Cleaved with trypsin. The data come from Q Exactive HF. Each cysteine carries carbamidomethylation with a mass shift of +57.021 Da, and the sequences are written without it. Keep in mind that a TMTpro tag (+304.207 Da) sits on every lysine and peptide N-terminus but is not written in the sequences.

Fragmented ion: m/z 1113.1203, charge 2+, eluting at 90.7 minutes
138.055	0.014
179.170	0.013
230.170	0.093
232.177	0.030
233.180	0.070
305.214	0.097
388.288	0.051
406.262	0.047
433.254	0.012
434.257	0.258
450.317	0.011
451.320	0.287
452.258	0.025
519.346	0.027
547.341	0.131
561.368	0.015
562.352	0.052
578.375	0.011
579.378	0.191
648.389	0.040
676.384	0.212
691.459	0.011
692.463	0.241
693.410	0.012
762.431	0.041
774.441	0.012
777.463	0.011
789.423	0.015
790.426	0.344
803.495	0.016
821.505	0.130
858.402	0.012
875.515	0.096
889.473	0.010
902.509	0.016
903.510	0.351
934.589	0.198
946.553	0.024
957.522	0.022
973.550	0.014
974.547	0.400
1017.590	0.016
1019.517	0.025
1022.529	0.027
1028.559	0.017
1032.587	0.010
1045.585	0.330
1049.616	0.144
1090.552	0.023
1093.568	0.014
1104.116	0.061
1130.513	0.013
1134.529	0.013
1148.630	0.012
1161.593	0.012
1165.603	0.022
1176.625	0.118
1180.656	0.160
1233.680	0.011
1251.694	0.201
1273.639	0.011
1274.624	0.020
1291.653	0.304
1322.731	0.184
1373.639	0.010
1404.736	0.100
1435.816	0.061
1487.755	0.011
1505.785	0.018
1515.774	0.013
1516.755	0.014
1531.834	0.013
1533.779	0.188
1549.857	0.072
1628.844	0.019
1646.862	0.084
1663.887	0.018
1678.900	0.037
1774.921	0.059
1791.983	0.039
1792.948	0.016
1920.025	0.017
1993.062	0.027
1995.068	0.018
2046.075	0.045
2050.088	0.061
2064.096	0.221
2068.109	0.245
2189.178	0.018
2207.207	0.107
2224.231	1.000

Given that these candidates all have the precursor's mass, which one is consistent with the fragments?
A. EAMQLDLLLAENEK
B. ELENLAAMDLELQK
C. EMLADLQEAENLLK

B, namely ELENLAAMDLELQK. Matched fragment ions of the b and y series: 5 for A, 26 for B and 5 for C.

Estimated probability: 99%
Explained peaks:
  451.320 y1+ +K
  579.378 y2+ +Q
  692.463 y3+ +L
  821.505 y4+ +E
  934.589 y5+ +L
  1049.616 y6+ +D
  1180.656 y7+ +M
  1251.694 y8+ +A
  1322.731 y9+ +A
  1435.816 y10+ +L
  1549.857 y11+ +N
  1678.900 y12+ +E
  1791.983 y13+ +L
  434.257 b1+ +E
  547.341 b2+ +L
  676.384 b3+ +E
  790.426 b4+ +N
  903.510 b5+ +L
  974.547 b6+ +A
  1045.585 b7+ +A
  1176.625 b8+ +M
  1291.653 b9+ +D
  1404.736 b10+ +L
  1533.779 b11+ +E
  1646.862 b12+ +L
  1774.921 b13+ +Q
  561.368 y2-H2O+
  562.352 y2-NH3+
  803.495 y4-H2O+
  1032.587 y6-NH3+
  1233.680 y8-H2O+
  1531.834 y11-H2O+
  957.522 b6-NH3+
  1028.559 b7-NH3+
  1273.639 b9-H2O+
  1274.624 b9-NH3+
  1515.774 b11-H2O+
  1516.755 b11-NH3+
  1628.844 b12-H2O+
  406.262 a1+
  519.346 a2+
  648.389 a3+
  762.431 a4+
  875.515 a5+
  946.553 a6+
  1017.590 a7+
  1148.630 a8+
  1505.785 a11+
  1104.116 precursor-H2O++
  305.214 intact tag